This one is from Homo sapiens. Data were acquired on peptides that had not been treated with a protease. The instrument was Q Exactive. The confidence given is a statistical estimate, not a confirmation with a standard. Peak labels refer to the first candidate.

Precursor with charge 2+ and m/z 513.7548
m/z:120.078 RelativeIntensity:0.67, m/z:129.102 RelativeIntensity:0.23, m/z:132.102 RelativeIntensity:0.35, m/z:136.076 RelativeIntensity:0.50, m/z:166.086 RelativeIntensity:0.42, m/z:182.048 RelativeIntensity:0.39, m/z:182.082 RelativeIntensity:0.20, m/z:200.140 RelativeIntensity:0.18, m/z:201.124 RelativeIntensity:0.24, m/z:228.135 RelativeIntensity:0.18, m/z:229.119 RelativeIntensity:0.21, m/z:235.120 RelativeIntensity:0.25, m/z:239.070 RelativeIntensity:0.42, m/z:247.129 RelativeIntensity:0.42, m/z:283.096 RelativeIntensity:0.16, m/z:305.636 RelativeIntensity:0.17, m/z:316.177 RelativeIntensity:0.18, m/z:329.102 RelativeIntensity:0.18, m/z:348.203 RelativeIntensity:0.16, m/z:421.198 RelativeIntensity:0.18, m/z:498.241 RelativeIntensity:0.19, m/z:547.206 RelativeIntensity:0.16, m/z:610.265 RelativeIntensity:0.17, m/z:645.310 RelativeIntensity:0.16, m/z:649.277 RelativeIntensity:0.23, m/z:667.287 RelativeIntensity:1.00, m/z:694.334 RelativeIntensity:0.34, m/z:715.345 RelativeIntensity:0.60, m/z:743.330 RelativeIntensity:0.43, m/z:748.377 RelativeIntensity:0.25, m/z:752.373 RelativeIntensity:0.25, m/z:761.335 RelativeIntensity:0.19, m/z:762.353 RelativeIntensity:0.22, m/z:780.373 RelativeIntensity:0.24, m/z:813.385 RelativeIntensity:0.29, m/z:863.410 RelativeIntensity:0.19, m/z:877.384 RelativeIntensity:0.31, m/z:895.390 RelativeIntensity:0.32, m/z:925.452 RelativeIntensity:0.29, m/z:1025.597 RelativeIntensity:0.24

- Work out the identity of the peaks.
  132.102 = y1 +L, 247.129 = y2 +D, 235.120 = b2 +HP, 610.265 = b5 +VEM[Oxidation], 305.636 = b5(2+), 667.287 = b6 +G, 780.373 = b7 +L, 895.390 = b8 +D, 229.119 = y2-H2O, 316.177 = b3-H2O, 649.277 = b6-H2O, 762.353 = b7-H2O, 877.384 = b8-H2O, 752.373 = a7

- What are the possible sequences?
  HPVEM[Oxidation]GLDL (99%)